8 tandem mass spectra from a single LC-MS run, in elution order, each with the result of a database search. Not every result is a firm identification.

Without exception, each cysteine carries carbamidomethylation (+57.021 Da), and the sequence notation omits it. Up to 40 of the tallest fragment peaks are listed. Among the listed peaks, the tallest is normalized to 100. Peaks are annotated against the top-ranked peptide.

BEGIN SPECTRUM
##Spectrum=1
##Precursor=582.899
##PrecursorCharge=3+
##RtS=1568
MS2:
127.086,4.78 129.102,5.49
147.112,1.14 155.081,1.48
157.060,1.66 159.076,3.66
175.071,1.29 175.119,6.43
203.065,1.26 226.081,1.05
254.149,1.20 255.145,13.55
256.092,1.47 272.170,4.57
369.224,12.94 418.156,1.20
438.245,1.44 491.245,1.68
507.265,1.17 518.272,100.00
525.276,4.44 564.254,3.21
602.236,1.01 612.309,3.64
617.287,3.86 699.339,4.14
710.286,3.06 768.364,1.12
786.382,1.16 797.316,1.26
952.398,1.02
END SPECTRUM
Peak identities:
175.119 → y1
272.170 → y2
369.224 → y3
710.286 → y6
797.316 → y7
159.076 → b2
418.156 → b5
602.236 → b7
255.145 → y2-NH3
438.245 → y4-H3PO4
525.276 → y5-H3PO4
612.309 → y6-H3PO4
699.339 → y7-H3PO4
256.092 → b3-H2O
Candidate peptides:
1. ASDSGPSSSSSSSSS[Phospho]PPR	fairly confident
2. ASDSGPSSSSSSSS[Phospho]SPPR	doubtful
The site of the modification is ambiguous.
Calculated mass: 1745.6741 Da
Measured neutral mass: 1745.675 Da

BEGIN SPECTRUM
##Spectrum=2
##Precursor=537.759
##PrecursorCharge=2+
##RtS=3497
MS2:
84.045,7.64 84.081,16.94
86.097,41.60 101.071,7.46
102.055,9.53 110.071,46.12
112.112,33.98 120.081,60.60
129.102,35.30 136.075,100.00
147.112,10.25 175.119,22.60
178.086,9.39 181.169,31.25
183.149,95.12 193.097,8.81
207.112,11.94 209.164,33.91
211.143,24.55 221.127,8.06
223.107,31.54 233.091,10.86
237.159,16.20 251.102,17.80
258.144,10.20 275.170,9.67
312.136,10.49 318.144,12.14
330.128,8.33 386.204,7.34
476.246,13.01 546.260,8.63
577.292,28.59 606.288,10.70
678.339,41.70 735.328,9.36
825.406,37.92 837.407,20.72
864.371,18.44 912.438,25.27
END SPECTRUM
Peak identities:
147.112 → y1
275.170 → y2
606.288 → y5
735.328 → y6
864.371 → y7
211.143 → b2
129.102 → y1-H2O
258.144 → y2-NH3
386.204 → y3-H2O
183.149 → a2
330.128 → EEA internal
84.045 → immonium E-H2O
84.081 → immonium K-NH3
86.097 → immonium L/I
101.071 → immonium Q
102.055 → immonium E
Candidate peptides:
1. [Delta:H(2)C(2)]-ALEEAMEQK	leaning
Measured neutral mass: 1073.503 Da

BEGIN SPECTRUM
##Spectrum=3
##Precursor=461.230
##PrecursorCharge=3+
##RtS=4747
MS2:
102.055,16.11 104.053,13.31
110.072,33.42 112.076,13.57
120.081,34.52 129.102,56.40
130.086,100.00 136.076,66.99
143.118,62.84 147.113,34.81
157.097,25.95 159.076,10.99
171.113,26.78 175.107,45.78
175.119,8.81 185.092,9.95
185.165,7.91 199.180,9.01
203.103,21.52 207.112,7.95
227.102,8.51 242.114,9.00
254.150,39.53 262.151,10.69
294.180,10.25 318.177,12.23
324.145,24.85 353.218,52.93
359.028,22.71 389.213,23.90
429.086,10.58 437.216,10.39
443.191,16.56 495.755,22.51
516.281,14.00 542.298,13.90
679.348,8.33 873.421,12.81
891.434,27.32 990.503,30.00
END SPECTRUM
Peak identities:
147.113 → y1
318.177 → y3
389.213 → y4
254.150 → b2
353.218 → b3
516.281 → b4
679.348 → b5
129.102 → y1-H2O
130.086 → y1-NH3
102.055 → immonium E
136.076 → immonium Y
Candidate peptides:
1. [Delta:H(2)C(2)]-INVYYNEAAGNK	fairly confident
Calculated mass: 1380.6674 Da
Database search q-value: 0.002
Measured neutral mass: 1380.668 Da

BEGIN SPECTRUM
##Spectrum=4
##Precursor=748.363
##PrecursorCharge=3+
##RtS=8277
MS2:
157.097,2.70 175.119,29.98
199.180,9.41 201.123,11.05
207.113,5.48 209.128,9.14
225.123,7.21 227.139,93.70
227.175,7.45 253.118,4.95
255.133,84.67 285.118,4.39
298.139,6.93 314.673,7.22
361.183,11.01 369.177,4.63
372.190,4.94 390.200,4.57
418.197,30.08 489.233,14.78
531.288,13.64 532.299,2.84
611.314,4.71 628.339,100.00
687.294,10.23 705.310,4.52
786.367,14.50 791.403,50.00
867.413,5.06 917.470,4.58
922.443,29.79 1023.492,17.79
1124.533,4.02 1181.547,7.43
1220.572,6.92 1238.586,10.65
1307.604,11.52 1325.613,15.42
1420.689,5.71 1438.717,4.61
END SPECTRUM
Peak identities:
175.119 → y1
361.183 → y3
531.288 → y5
628.339 → y6
314.673 → y6++
791.403 → y7
922.443 → y8
1023.492 → y9
1124.533 → y10
1181.547 → y11
1238.586 → y12
1325.613 → y13
1220.572 → b12
611.314 → y6-NH3
1307.604 → y13-H2O
1420.689 → y14-H2O
201.123 → a2
Candidate peptides:
1. DLYANT[Formyl]VLSGGTTMYPGIADR	doubtful
2. DLYANT[Formyl]VLSGGTTMYPGLADR	doubtful
3. [Formyl]-DLYANTVLSGGTTMYPGIADR	doubtful
Measured neutral mass: 2242.067 Da

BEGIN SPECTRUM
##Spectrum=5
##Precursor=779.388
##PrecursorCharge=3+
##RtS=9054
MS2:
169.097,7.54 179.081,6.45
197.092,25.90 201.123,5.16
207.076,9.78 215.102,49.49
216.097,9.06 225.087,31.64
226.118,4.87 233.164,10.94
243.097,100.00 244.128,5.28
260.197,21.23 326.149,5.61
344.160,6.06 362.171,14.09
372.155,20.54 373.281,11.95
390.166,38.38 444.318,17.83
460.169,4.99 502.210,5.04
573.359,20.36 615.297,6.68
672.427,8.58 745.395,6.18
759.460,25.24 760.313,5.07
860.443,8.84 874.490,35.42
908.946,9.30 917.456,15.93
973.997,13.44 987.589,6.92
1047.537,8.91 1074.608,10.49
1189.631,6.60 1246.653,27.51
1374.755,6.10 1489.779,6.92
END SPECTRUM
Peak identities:
260.197 → y2
373.281 → y3
444.318 → y4
573.359 → y5
672.427 → y6
759.460 → y7
874.490 → y8
1074.608 → y10
1189.631 → y11
1246.653 → y12
1374.755 → y13
1489.779 → y14
745.395 → y14++
860.443 → y16++
917.456 → y17++
973.997 → y18++
1047.537 → y19++
243.097 → b2
390.166 → b3
908.946 → y17-NH3++
225.087 → b2-H2O
372.155 → b3-H2O
215.102 → a2
362.171 → a3
201.123 → SL internal
216.097 → NT internal
244.128 → DK internal
460.169 → NTED internal
Candidate peptides:
1. [Acetyl]-EAFLNTEDKGDSLDSVEALIK	fairly confident
Calculated mass: 2335.1431 Da
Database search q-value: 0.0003
Measured neutral mass: 2335.142 Da

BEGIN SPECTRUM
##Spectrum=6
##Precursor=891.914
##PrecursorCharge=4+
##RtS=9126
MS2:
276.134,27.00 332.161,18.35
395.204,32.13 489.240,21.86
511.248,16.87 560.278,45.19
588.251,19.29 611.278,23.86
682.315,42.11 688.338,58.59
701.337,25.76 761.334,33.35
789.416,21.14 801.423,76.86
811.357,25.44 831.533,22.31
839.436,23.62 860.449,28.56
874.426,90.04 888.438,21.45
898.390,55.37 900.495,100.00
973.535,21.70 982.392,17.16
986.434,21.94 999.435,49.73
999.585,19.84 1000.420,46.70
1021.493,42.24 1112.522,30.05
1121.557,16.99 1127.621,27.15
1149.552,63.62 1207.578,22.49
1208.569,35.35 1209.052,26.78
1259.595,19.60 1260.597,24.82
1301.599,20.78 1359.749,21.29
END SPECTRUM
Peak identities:
1207.578 → y10
986.434 → y17++
761.334 → b6
874.426 → b7
1021.493 → b8
511.248 → b8++
1149.552 → b9
1121.557 → a9
332.161 → PSF internal
Candidate peptides:
1. FRCPEALFQPSFLGM[Oxidation]E[Methyl]SCGIHETTFNSIMK	doubtful
Measured neutral mass: 3563.627 Da

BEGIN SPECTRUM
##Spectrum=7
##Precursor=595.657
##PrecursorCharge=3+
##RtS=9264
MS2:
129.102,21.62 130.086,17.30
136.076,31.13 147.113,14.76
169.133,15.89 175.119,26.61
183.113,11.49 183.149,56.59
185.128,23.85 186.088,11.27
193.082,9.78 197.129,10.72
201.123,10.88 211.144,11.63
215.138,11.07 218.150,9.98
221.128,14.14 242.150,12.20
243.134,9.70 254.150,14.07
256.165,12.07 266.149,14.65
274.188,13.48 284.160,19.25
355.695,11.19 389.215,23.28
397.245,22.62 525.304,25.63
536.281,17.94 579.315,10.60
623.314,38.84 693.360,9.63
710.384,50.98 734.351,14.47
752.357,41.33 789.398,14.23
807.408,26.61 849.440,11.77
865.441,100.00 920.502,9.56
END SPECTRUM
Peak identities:
147.113 → y1
218.150 → y2
389.215 → y4
536.281 → y5
623.314 → y6
752.357 → y7
865.441 → y8
284.160 → b2
397.245 → b3
525.304 → b4
710.384 → b6
129.102 → y1-H2O
130.086 → y1-NH3
201.123 → y2-NH3
734.351 → y7-H2O
266.149 → b2-H2O
579.315 → b5-NH3
693.360 → b6-NH3
256.165 → a2
183.149 → PI-CO internal
186.088 → AN internal
211.144 → PI internal
215.138 → LE-CO internal
242.150 → LQ internal
243.134 → LE internal
Candidate peptides:
1. [Acetyl]-QLLQANPILESFGNAK	fairly confident
Calculated mass: 1783.9468 Da
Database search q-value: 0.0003
Measured neutral mass: 1783.949 Da

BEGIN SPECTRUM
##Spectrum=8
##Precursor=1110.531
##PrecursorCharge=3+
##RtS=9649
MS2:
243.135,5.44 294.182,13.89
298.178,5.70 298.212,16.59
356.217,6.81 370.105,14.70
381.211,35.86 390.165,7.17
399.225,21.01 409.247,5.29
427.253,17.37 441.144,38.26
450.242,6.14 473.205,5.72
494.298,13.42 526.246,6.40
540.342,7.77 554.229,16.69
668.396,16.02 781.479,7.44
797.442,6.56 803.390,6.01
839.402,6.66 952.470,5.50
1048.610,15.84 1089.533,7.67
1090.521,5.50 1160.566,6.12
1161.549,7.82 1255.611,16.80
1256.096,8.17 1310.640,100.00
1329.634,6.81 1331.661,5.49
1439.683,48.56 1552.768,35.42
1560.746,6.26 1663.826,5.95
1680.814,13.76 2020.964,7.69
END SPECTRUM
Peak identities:
526.246 → y4
839.402 → y7
952.470 → y8
1089.533 → y9
1160.566 → y10
1560.746 → y14
1255.611 → y23++
298.178 → b3
399.225 → b4
381.211 → b4-H2O
494.298 → b5-H2O
1329.634 → b25-NH3++
390.165 → PEY internal
Candidate peptides:
1. SPLTICFPEYTGPSAFTEAVAHIQGQYESK isolated at M+1	tentative
Measured neutral mass: 3328.571 Da (M+1 peak)

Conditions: Organism(s): Mus musculus. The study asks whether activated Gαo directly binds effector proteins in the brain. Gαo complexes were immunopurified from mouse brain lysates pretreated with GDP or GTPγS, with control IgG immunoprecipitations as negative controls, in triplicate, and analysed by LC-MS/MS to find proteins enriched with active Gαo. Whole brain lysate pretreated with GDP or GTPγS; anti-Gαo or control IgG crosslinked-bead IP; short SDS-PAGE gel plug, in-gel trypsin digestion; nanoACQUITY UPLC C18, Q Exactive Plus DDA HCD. Experimental condition: material: whole brain lysate immunoprecipitate; treatment: anti-Gαo IP, GDP; dose: 100 µM nucleotide; extract: gel plug in-gel tryptic digest. Protein cleavage by trypsin. MS2 spectra: HCD, acquired on Q Exactive Plus.